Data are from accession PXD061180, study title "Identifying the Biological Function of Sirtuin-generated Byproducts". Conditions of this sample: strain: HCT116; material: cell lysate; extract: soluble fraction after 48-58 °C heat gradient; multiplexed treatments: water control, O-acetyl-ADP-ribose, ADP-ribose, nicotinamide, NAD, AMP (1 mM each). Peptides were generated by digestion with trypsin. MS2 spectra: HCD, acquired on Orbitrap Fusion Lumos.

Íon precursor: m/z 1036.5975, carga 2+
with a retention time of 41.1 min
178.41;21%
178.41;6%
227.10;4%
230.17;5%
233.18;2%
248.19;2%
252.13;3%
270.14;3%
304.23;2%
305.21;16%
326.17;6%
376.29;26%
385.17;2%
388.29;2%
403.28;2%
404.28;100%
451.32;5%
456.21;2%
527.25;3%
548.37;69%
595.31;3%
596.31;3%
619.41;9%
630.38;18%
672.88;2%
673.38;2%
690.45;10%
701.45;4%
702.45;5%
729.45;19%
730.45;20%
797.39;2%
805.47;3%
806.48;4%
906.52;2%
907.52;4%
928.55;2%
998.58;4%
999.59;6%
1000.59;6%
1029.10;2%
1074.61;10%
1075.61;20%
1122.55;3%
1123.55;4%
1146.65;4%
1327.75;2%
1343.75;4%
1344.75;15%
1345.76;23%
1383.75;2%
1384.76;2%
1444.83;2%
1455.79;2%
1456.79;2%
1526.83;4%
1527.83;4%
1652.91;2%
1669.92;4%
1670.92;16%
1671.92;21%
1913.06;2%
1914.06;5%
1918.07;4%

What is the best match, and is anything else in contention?
[TMTpro]-VPEVPTAPATDAAPK[TMTpro] [0.99]

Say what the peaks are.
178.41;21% [none]
178.41;6% [none]
227.10;4% [internal PE]
230.17;5% [none]
233.18;2% [none]
248.19;2% [none]
252.13;3% [internal PTA-H2O]
270.14;3% [internal PTA]
304.23;2% [none]
305.21;16% [tag ion]
326.17;6% [internal PEV]
376.29;26% [a1]
385.17;2% [internal PATD]
388.29;2% [none]
403.28;2% [none]
404.28;100% [b1]
451.32;5% [y1]
456.21;2% [internal PATDA]
527.25;3% [internal PATDAA]
548.37;69% [y2]
595.31;3% [internal PEVPTA]
596.31;3% [none]
619.41;9% [y3]
630.38;18% [b3]
672.88;2% [none]
673.38;2% [none]
690.45;10% [y4]
701.45;4% [a4]
702.45;5% [none]
729.45;19% [b4]
730.45;20% [none]
797.39;2% [none]
805.47;3% [y5]
806.48;4% [none]
906.52;2% [y6]
907.52;4% [none]
928.55;2% [none]
998.58;4% [b7]
999.59;6% [none]
1000.59;6% [none]
1029.10;2% [none]
1074.61;10% [y8]
1075.61;20% [none]
1122.55;3% [none]
1123.55;4% [none]
1146.65;4% [none]
1327.75;2% [none]
1343.75;4% [y11]
1344.75;15% [none]
1345.76;23% [none]
1383.75;2% [none]
1384.76;2% [none]
1444.83;2% [none]
1455.79;2% [none]
1456.79;2% [none]
1526.83;4% [none]
1527.83;4% [none]
1652.91;2% [none]
1669.92;4% [none]
1670.92;16% [none]
1671.92;21% [none]
1913.06;2% [none]
1914.06;5% [none]
1918.07;4% [none]

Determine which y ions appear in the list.
y1, y2, y3, y4, y5, y6, y8 and y11.

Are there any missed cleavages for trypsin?
Zero.

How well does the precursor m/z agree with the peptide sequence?
The expected m/z is 1036.5978, making the error -0.3 ppm.